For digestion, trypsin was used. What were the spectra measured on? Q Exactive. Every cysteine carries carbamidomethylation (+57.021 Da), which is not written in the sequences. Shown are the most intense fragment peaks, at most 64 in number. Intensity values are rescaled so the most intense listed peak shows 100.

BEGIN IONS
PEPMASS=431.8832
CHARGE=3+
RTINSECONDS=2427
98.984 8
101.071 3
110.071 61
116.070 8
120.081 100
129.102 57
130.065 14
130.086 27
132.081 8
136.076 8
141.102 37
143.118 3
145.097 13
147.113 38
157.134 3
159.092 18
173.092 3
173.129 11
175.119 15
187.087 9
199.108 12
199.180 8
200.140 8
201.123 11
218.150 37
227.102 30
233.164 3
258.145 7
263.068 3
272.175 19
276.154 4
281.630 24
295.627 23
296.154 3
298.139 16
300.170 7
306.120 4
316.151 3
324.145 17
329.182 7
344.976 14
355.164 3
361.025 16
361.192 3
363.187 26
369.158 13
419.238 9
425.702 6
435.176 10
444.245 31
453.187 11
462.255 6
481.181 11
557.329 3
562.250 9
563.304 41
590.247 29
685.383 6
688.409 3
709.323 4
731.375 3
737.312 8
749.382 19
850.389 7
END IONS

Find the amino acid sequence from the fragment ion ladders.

The precursor's neutral mass is 1292.628 Da, given m/z 431.8832 and charge 3+.

From a start of water plus a proton (19.018), the y ions read from the C-terminal end:
y1 147.113: +128.095 = K
y2 218.150: +71.037 = A
y4 444.245: +226.095 = a gap consistent with E + P
y5 557.329: +113.084 = L/I
Delta (MH+ - last y): 736.31 = residues left unassigned

The b series is read from the N-terminus and starts from a proton (1.007):
b2 324.145: +323.138 = a gap consistent with H + W
b3 453.187: +129.042 = E
b4 590.247: +137.060 = H
b5 737.312: +147.065 = F
b6 850.389: +113.077 = L/I

These steps get as far as (323.138 Da)EHFL(226.095 Da)AK, leaving the gaps open. L = Leu or Ile.

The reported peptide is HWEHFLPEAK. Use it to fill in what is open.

HW weighs 323.138, for the gap of 323.138.
PE weighs 226.095, for the gap of 226.095.
Peptide mass: 1292.630 Da (calculated).

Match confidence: 99%
Ions assigned:
* 147.113 = y1
* 218.150 = y2
* 444.245 = y4
* 557.329 = y5
* 324.145 = b2
* 453.187 = b3
* 590.247 = b4
* 295.627 = b4 2+
* 737.312 = b5
* 369.158 = b5 2+
* 850.389 = b6
* 425.702 = b6 2+
* 129.102 = y1-H2O
* 130.086 = y1-NH3
* 200.140 = y2-H2O
* 201.123 = y2-NH3
* 329.182 = y3-H2O
* 435.176 = b3-H2O
* 296.154 = a2
* 562.250 = a4
* 709.323 = a5
* 199.108 = int. PE-CO
* 227.102 = int. PE
* 298.139 = int. PEA
* 110.071 = immonium H
* 120.081 = immonium F
* 159.092 = immonium W